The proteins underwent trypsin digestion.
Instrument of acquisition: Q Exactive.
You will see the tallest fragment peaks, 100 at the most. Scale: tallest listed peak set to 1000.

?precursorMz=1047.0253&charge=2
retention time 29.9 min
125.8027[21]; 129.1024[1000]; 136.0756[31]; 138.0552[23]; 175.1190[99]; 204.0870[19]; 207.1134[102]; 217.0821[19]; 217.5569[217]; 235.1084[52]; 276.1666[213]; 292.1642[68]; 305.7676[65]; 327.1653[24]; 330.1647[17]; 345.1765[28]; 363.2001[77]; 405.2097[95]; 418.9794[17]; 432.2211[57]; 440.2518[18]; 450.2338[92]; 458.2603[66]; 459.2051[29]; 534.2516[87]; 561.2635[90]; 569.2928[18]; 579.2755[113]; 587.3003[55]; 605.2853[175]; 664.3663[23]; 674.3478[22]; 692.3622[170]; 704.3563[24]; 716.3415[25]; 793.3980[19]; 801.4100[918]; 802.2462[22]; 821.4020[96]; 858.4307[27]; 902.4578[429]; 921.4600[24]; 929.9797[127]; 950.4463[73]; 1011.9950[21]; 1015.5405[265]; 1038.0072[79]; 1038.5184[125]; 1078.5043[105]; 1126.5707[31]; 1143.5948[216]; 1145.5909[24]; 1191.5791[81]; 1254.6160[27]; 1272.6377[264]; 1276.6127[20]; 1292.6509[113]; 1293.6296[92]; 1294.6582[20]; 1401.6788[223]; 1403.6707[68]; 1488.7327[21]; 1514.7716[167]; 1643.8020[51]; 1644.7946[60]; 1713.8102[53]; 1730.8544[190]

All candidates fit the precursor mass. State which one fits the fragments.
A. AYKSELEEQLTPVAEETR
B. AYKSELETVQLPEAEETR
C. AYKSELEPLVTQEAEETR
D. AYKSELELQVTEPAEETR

Option A.

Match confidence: very high, 99%
Peak identities:
* 175.1190 = y1 +R
* 276.1666 = y2 +T
* 405.2097 = y3 +E
* 534.2516 = y4 +E
* 605.2853 = y5 +A
* 704.3563 = y6 +V
* 801.4100 = y7 +P
* 902.4578 = y8 +T
* 1015.5405 = y9 +L
* 1143.5948 = y10 +Q
* 1272.6377 = y11 +E
* 1401.6788 = y12 +E
* 1514.7716 = y13 +L
* 1643.8020 = y14 +E
* 1730.8544 = y15 +S
* 929.9797 = y16++ +K
* 235.1084 = b2 +AY
* 363.2001 = b3 +K
* 450.2338 = b4 +S
* 579.2755 = b5 +E
* 692.3622 = b6 +L
* 821.4020 = b7 +E
* 950.4463 = b8 +E
* 1078.5043 = b9 +Q
* 1191.5791 = b10 +L
* 1292.6509 = b11 +T
* 1126.5707 = y10-NH3
* 1254.6160 = y11-H2O
* 1713.8102 = y15-NH3
* 921.4600 = y16-NH3++
* 432.2211 = b4-H2O
* 561.2635 = b5-H2O
* 674.3478 = b6-H2O
* 587.3003 = b10-H2O++
* 207.1134 = a2
* 664.3663 = a6
* 1038.0072 = parent-H2O++
* 1038.5184 = parent-NH3++
* 217.0821 = SE internal
* 292.1642 = YK internal
* 327.1653 = KSE-H2O internal
* 330.1647 = SEL internal
* 345.1765 = KSE internal
* 440.2518 = QLTP internal
* 458.2603 = KSEL internal
* 459.2051 = SELE internal
* 136.0756 = Y immonium
* 1644.7946 = y14 isotope